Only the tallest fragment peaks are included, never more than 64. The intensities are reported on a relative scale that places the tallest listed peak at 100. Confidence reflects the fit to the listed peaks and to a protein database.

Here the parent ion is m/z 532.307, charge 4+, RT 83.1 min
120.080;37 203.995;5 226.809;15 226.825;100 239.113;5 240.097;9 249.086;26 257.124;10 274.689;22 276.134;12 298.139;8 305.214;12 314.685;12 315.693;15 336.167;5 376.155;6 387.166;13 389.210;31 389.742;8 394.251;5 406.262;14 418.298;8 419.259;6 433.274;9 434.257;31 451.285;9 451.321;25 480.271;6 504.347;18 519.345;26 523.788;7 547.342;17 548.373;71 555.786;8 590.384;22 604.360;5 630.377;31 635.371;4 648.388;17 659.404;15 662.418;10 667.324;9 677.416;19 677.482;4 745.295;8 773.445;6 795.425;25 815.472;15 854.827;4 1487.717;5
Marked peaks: 451.32 is y1, 548.37 is y2, 274.69 is y2 2+, 662.42 is y3, 434.26 is b1, 547.34 is b2, 648.39 is b3, 795.43 is b4, 773.45 is y4-NH3, 630.38 is b3-H2O, 406.26 is a1, 519.35 is a2, 376.16 is M[Oxidation]LD internal, 305.21 is tag ion
Proposed sequence: [TMTpro]-EITM[Oxidation]LDSLLQNPK[TMTpro] - 0.99
Elemental formula: C81[13C]14H162N18[15N]4O29S; Calculated mass: 2125.1950 Da; Bond coverage: 7 of 12; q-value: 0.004; Protein's organism: Bdellovibrio bacteriovorus; Stretches of unproven order: L5-Q10

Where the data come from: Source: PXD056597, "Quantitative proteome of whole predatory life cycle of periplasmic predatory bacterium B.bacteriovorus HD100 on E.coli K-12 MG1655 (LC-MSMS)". Organism(s): Bdellovibrio bacteriovorus HD100. Sample conditions: strain: HD100 and K-12 MG1655; material: cell pellet; genotype: wild type; medium: Ca/HEPES buffer. Cleavage enzyme: trypsin. Instrument | Orbitrap Fusion Lumos.